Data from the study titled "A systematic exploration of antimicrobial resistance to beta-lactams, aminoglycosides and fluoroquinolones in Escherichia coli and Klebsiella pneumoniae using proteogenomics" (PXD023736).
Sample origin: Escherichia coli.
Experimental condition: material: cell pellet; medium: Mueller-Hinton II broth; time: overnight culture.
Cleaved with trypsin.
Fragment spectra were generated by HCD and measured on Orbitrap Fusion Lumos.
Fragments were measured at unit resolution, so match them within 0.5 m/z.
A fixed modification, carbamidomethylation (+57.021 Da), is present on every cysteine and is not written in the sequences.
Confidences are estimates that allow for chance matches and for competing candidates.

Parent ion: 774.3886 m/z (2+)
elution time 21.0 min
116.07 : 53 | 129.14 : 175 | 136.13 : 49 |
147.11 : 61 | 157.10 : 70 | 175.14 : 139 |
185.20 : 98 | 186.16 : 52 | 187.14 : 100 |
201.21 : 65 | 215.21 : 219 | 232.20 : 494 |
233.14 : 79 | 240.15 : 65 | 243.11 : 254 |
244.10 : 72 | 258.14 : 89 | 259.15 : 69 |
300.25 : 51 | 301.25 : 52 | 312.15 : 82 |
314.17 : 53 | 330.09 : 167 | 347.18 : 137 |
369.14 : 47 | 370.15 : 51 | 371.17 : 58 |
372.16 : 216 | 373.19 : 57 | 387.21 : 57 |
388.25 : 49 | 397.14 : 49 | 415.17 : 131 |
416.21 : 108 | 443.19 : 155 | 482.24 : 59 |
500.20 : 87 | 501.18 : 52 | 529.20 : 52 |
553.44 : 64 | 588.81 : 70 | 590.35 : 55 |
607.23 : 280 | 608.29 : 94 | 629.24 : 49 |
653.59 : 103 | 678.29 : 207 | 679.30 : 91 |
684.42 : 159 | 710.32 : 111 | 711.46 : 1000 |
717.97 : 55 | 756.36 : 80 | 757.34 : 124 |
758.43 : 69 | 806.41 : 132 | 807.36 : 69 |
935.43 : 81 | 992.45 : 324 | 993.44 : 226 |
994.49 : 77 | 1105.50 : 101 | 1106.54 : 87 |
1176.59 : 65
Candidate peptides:
1. IEEALGEKAPYN[+0.9840]GR (prob. 99%)
PTMs: deamidation on N12
Elemental formula: C67H106N18O24
Theoretical neutral mass: 1546.7627 Da
Precursor mass error: -0.1 ppm
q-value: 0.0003
Protein match: Enolase (eno, P0A6Q1)
Residues: 412-425
Organism: Escherichia coli
Residues the ladder does not order: P10-Y11
Fragment matches:
136.13	Imm-Y
157.10	y_1-H2O
175.14	y_1
215.21	a_2
232.20	y_2
243.11	b_2
330.09	y_3-NH3
347.18	y_3
372.16	b_3
373.19	b_3 isotope
415.17	a_4
443.19	b_4
553.44	y_10++
588.81	y_11++
607.23	y_5
608.29	y_5 isotope
653.59	y_12++
678.29	y_6
679.30	y_6 isotope
717.97	y_13++
806.41	y_7
807.36	y_7 isotope
935.43	y_8
992.45	y_9
993.44	y_9 isotope
1105.50	y_10
1106.54	y_10 isotope
1176.59	y_11